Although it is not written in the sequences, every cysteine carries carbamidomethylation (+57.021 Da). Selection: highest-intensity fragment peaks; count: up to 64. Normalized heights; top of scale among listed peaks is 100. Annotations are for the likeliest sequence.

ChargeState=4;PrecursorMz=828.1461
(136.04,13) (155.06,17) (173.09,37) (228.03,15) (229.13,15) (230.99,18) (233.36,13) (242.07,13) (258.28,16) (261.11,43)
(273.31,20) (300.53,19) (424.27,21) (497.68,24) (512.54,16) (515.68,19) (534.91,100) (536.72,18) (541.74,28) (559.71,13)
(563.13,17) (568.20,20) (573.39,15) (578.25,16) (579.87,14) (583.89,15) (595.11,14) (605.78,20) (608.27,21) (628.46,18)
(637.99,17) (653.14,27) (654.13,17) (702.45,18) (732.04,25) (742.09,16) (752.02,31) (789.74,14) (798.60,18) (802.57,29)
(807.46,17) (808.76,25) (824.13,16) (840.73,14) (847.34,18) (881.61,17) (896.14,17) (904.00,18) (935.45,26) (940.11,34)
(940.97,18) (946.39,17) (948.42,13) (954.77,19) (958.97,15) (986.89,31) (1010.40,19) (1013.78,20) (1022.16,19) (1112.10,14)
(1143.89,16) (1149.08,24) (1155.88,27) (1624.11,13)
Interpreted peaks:
mz,ion
534.91,y9^2
173.09,b2
940.11,b17^2
1155.88,y10
808.76,y7
824.13,prec-H2O^4
742.09,y19^3
Assignment: TAETELDVVEGMQFDRGYLSPYFVTNAEK [good]
Elemental formula: C147H221N35O50S; Theoretical neutral mass: 3308.5547 Da; Error: +0.2 ppm; Measured neutral mass: 3308.555 Da; Order not fixed by the main ion series: T1-A2, E3-E10, G11-G17, Y18-L19, P21-Y22, F23-K29

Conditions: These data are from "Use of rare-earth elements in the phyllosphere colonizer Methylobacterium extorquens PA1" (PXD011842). The sample is from Methylorubrum extorquens PA1. Recorded for this sample: strain: PA1; material: bacterial cells. Protease used: trypsin. Spectra were acquired by HCD fragmentation; the instrument was Orbitrap Fusion. Fragment m/z values are accurate only to about 0.5.